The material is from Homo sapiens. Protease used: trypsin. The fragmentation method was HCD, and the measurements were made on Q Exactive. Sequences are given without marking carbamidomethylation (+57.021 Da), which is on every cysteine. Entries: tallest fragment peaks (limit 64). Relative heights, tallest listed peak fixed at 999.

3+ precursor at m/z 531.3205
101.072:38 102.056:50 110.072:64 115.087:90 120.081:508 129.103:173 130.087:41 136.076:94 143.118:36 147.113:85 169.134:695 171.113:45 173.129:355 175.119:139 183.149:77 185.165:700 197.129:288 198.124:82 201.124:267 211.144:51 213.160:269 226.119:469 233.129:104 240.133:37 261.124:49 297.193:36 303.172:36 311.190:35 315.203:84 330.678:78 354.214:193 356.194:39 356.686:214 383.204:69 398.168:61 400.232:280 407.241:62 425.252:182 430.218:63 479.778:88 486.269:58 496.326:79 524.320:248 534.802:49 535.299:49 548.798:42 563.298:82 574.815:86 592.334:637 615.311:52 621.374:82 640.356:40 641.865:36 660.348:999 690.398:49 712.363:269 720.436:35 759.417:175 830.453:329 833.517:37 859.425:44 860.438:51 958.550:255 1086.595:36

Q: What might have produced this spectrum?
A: VLPVPQKAVPYPQR
Reliability: 99%
Also possible: none in contention

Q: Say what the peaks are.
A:
y1	175.119
y3	400.232
y4	563.298
y5	660.348
y5++	330.678
y6	759.417
y7	830.453
y8	958.550
y8++	479.778
y10++	592.334
y11++	641.865
y12++	690.398
b2	213.160
y3-NH3	383.204
y9-NH3++	535.299
a2	185.165
internal AV-CO	143.118
internal PV-CO	169.134
internal AV	171.113
internal LP-CO	183.149
internal PV	197.129
internal PQ-CO	198.124
internal LP	211.144
internal PQ	226.119
internal PY-CO	233.129
internal PY	261.124
internal PQK	354.214
internal PQKA	425.252
internal PQKAV	524.320
internal PVPQKA	621.374
imm(Q)	101.072
imm(Y)	136.076
Likely interfering peptide: SLFPEGNPAK (2+, m/z 530.28): y1 147.113, b2 201.124, y3 315.203, y5 486.269, y6 615.311, y7 712.363